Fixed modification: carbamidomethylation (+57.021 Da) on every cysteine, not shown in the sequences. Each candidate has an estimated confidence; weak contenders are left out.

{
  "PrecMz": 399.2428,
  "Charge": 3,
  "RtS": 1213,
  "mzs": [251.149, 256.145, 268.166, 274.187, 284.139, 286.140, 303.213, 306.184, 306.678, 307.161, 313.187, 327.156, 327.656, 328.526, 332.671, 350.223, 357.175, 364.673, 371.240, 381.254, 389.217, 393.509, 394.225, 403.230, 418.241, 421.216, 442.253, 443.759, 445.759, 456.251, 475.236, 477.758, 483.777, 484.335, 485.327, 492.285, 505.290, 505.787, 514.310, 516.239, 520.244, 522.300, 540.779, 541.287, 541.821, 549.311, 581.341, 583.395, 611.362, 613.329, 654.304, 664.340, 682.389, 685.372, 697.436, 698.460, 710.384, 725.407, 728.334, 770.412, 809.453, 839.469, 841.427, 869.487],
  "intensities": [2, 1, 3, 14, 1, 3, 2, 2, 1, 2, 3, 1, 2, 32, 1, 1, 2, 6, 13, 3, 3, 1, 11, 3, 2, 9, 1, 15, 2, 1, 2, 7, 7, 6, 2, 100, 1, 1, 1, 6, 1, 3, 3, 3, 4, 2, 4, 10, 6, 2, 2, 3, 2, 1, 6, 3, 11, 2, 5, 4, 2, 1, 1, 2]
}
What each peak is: y2 = 274.187; y8^3 = 328.526; y6^2 = 394.225; y3 = 403.230; y7^2 = 443.759; y8-17^2 = 483.777; y8^2 = 492.285; y9^2 = 541.821; int. PVLRD = 581.341; int. PVLRDE = 710.384; y6-17 = 770.412; y7-17 = 869.487
Proposed peptides:
#1 LVPVLRDEVR [99%]
Elemental formula: C53H94N16O15 | Theoretical neutral mass: 1194.7085 Da | Share of listed intensity explained: 57% | Cleavages seen: 6 of 9 | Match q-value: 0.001 | Organism: Myxococcus xanthus

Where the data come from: Sample species: Myxococcus xanthus DK 1622. Sample details: strain: DK1622 background; material: cells. Proteins were proteolysed with trypsin. The spectra come from Orbitrap Exploris 480, and fragmentation was by HCD.